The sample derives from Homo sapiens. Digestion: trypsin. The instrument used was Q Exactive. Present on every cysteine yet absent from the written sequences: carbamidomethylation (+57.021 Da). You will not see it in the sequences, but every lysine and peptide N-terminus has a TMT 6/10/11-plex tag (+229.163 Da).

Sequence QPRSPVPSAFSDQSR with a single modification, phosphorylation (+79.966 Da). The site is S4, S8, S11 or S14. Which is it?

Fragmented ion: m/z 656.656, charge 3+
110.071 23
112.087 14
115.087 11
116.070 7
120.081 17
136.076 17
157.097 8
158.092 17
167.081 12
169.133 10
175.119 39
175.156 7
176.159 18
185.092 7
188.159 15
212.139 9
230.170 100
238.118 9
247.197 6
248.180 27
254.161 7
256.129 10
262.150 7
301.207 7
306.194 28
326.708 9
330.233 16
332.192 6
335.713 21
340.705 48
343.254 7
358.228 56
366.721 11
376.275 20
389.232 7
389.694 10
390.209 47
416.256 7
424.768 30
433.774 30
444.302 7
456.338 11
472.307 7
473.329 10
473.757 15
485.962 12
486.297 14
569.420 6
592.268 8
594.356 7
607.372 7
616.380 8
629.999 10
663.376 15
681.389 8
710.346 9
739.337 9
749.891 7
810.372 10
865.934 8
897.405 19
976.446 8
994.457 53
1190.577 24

The modification resides on S4; written in full, QPRS[+79.9663]PVPSAFSDQSR. The observation of y8 at 897.405, y9 at 994.457 and y11 at 1190.577 is consistent with S4 and inconsistent with S8. Placement on S4 fits y8 at 897.405, y9 at 994.457 and y11 at 1190.577; placement on S11 does not. Fits S4, not S14: y3 at 390.209, y9 at 994.457 and y11 at 1190.577.

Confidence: 99%
Peak labels:
mz,ion
175.119,y1 +R
262.150,y2 +S
390.209,y3 +Q
592.268,y5 +SD
739.337,y6 +F
810.372,y7 +A
897.405,y8 +S
994.457,y9 +P
1190.577,y11 +PV
358.228,b1 +Q
306.194,b3++ +PR
389.694,b4++ +S[+79.9663]
158.092,y1-NH3
976.446,y9-H2O
594.356,b3-NH3
340.705,b4-H3PO4++
389.232,b5-H3PO4++
330.233,a1
157.097,int. PS-CO
167.081,int. PS-H2O
185.092,int. PS
238.118,int. PSA-H2O
254.161,int. PR
256.129,int. PSA
112.087,imm(R-NH3)
120.081,imm(F)
230.170,intact tag